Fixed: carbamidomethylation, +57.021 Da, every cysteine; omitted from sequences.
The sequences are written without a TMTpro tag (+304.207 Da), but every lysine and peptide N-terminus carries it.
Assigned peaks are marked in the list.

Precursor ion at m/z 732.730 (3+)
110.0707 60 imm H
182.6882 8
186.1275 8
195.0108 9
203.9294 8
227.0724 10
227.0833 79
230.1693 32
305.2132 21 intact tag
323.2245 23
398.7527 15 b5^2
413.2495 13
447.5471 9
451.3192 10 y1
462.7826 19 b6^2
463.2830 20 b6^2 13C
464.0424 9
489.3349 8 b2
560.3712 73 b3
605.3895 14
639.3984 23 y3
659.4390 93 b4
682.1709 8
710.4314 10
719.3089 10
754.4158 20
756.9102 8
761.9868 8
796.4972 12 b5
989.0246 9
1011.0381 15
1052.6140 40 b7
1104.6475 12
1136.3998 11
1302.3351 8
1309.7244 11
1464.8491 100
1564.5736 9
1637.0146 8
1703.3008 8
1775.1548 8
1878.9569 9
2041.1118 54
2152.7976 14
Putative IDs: {"ALAVHQQM[Oxidation]GWDTSK": 0.80, "ALAVHQQMGW[Oxidation]DTSK": 0.20}
These differ only in where the modification sits.

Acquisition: Proteolytic enzyme: trypsin. Instrument: Orbitrap Exploris 480. Where isotope peaks gave a fragment's charge, it was converted to its singly charged m/z.